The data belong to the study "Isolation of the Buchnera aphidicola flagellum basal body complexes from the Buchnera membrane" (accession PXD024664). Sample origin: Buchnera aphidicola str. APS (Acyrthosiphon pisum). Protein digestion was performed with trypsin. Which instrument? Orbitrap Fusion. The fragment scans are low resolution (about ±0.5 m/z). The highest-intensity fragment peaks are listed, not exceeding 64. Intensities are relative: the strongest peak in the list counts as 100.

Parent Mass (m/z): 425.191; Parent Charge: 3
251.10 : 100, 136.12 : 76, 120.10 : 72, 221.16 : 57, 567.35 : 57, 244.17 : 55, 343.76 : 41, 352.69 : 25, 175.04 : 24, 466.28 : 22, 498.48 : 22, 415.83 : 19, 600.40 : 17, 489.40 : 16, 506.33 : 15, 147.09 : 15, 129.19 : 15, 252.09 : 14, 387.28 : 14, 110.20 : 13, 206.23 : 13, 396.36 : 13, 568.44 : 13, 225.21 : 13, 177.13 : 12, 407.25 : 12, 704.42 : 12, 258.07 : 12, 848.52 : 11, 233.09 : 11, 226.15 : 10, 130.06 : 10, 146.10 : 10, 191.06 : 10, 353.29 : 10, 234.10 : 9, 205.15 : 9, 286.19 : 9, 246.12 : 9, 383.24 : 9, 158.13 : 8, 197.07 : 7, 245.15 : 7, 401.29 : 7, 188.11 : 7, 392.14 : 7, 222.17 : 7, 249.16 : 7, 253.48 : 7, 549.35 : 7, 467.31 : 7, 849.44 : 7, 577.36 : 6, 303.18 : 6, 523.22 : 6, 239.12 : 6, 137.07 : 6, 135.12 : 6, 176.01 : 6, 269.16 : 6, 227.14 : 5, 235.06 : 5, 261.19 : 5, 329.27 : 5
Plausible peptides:
  DYFGSHTYQR (very strong, 99%)
PTMs: none; Monoisotopic mass: 1272.5523 Da; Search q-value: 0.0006; Protein: 6-phosphogluconate dehydrogenase, decarboxylating (gnd, P57208); Protein positions: 446-455; Precursor neutral mass: 1272.551 Da
Annotation: 175.04 y1, 303.18 y2, 466.28 y3, 567.35 y4, 704.42 y5, 352.69 y5++, 396.36 y6++, 848.52 y7, 498.48 y8++, 158.13 y1-NH3, 549.35 y4-H2O, 343.76 y5-H2O++, 261.19 b2-H2O, 251.10 a2, 387.28 y9+++ or y6-H2O++, 110.20 imm H, 120.10 imm F, 136.12 imm Y, 467.31 y3 isotope, 568.44 y4 isotope, 849.44 y7 isotope